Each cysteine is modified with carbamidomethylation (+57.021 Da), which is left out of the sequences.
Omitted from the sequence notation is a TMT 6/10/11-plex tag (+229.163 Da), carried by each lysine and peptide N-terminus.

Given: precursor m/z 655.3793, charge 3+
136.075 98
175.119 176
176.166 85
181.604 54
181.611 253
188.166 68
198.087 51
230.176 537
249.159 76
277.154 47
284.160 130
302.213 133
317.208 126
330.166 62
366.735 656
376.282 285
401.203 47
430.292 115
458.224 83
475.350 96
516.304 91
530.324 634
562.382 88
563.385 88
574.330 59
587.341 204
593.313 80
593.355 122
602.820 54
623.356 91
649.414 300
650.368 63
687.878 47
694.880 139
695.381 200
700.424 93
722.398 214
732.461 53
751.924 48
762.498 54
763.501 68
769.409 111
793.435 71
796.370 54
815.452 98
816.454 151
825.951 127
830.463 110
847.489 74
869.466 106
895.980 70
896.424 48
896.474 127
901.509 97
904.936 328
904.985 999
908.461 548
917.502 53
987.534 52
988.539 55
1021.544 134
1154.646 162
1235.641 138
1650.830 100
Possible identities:
1) TNAALDTANTISSVK: highly likely
Modified residues: only the fixed ones | Formula: C78[13C]8H148N20[15N]2O29 | Precursor mass error: +8.6 ppm | Share of listed intensity explained: 15% | Bonds covered: 10 of 14 | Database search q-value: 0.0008 | Protein match: Chaperone protein HscA (hscA, P0A6Z2) | Protein's organism: Escherichia coli | Observed mass: 1963.116 Da | Stretches of unproven order: T1-A3, T7-A8, N9-T10
Fragment assignments: {"y1": 376.282, "y2": 475.350, "y3": 562.382, "y4": 649.414, "y5": 762.498, "b3": 516.304, "b4": 587.341, "b5": 700.424, "b6": 815.452, "b8": 987.534, "y13-NH3²⁺": 751.924, "b8 M+1": 988.539}

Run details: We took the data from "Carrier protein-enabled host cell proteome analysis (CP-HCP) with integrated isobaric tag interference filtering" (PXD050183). Sample: Escherichia coli. Sample conditions: strain: DH5-alpha; material: cell lysate digest; medium: LB broth. The peptides come from proteins digested with trypsin. Peptides were fragmented with HCD and the spectra were recorded on Orbitrap Fusion.